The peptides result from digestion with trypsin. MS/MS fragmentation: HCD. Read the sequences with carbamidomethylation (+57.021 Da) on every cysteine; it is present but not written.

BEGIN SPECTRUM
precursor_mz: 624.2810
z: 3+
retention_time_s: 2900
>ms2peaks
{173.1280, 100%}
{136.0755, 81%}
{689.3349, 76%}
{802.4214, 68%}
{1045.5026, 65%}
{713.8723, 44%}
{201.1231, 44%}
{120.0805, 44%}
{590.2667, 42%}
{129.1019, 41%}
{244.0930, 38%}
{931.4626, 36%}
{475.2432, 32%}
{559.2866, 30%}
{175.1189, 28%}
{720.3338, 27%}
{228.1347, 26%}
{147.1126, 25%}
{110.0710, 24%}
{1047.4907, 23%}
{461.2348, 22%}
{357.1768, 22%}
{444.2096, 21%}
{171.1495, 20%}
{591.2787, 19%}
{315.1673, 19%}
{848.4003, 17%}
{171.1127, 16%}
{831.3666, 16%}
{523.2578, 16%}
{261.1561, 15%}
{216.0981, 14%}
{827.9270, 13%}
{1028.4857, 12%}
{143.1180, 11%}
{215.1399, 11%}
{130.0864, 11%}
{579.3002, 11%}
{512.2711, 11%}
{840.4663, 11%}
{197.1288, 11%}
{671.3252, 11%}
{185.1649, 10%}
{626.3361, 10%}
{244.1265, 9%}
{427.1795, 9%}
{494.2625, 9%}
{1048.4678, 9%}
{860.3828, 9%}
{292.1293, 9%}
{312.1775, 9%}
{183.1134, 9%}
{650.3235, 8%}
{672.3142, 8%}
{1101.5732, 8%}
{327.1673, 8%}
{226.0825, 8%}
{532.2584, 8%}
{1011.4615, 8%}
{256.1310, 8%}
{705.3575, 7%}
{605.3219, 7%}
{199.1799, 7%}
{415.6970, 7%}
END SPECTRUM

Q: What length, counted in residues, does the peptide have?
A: The peptide has 16 residues.

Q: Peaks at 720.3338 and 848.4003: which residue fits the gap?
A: Observed difference: 128.0665. Matching residue: glutamine (Q). Residue mass: 128.0586.

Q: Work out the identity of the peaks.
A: 147.1126 = y1 +K, 261.1561 = y2 +N, 461.2348 = y4 +AE, 720.3338 = y6 +CV, 848.4003 = y7 +Q, 1011.4615 = y8 +Y, 228.1347 = b2 +LN, 672.3142 = b6, 860.3828 = b8 +GM, 129.1019 = y1-H2O, 130.0864 = y1-NH3, 244.1265 = y2-NH3, 444.2096 = y4-NH3, 831.3666 = y7-NH3, 415.6970 = y7-H2O++, 357.1768 = int(NLE), 136.0755 = imm Y

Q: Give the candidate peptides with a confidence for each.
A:
* LNLEDSGMYQCVAENK [firm]

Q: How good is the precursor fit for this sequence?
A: The calculated value is m/z 624.2818, and the resulting error is -1.4 ppm.

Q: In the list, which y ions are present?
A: y1, y2, y4, y6, y7 and y8.